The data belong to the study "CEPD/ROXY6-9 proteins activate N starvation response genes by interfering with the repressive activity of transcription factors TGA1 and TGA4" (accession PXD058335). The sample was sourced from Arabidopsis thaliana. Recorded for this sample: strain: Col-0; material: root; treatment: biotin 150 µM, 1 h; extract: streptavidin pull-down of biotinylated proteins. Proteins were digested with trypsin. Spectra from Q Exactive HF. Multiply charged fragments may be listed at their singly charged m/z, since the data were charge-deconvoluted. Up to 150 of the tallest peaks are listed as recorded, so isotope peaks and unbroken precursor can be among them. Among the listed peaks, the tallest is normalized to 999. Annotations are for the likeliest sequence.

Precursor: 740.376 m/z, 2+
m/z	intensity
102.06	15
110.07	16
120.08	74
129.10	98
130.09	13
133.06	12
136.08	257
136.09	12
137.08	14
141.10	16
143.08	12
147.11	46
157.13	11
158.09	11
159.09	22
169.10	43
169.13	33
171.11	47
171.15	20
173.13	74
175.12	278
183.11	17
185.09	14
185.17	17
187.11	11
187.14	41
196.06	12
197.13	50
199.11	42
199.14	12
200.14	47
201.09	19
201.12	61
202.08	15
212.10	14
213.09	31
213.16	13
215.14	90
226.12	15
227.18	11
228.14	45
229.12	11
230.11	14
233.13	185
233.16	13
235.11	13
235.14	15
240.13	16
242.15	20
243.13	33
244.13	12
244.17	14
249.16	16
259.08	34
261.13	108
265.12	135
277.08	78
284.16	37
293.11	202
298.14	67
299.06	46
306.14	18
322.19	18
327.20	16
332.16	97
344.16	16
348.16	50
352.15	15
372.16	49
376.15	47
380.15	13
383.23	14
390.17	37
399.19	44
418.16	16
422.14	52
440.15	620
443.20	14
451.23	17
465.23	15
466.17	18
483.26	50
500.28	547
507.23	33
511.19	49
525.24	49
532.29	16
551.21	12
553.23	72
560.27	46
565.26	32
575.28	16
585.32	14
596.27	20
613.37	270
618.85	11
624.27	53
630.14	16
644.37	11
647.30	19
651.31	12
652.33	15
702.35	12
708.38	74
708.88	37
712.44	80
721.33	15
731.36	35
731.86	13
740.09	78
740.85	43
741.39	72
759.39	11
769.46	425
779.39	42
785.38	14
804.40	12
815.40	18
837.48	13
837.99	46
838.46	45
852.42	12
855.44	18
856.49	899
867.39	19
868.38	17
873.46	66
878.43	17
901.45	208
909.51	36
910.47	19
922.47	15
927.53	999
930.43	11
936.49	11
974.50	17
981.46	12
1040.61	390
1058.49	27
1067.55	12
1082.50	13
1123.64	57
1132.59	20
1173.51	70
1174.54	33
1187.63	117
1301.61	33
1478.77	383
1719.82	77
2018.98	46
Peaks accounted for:
175.12: y1 +R
500.28: y4 +PID
613.37: y5 +L
712.44: y6 +V
769.46: y7 +G
856.49: y8 +S
927.53: y9 +A
1040.61: y10 +I
293.11: b2 +YE
440.15: b3 +M[+15.9949]
553.23: b4 +I
624.27: b5 +A
867.39: b8 +SGV
158.09: y1-NH3
483.26: y4-NH3
585.32: y11-H2O^2
376.15: b3-CH4SO
422.14: b3-H2O
560.27: b5-CH4SO
647.30: b6-CH4SO
265.12: a2
525.24: a4
596.27: a5
708.38: p-CH4SO^2
185.17: internal-VL-CO
201.12: internal-ID-CO
213.16: internal-VL
226.12: internal-SGV-H2O
229.12: internal-ID
233.13: internal-M[+15.9949]I-CO
244.13: internal-SGV
259.08: internal-EM[+15.9949]-H2O
261.13: internal-M[+15.9949]I
277.08: internal-EM[+15.9949]
332.16: internal-M[+15.9949]IA
372.16: internal-EM[+15.9949]I-H2O
390.17: internal-EM[+15.9949]I
102.06: imm. E
136.08: imm. Y
137.08: imm. Y M+1
Best candidate: YEM[+15.9949]IASGVLPIDR
Chance of being right: 0.99
Calculated mass: 1478.7439 Da | Intensity explained: 63% | Cleavages seen: 9 of 12 | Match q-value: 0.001 | Neutral mass: 1478.737 Da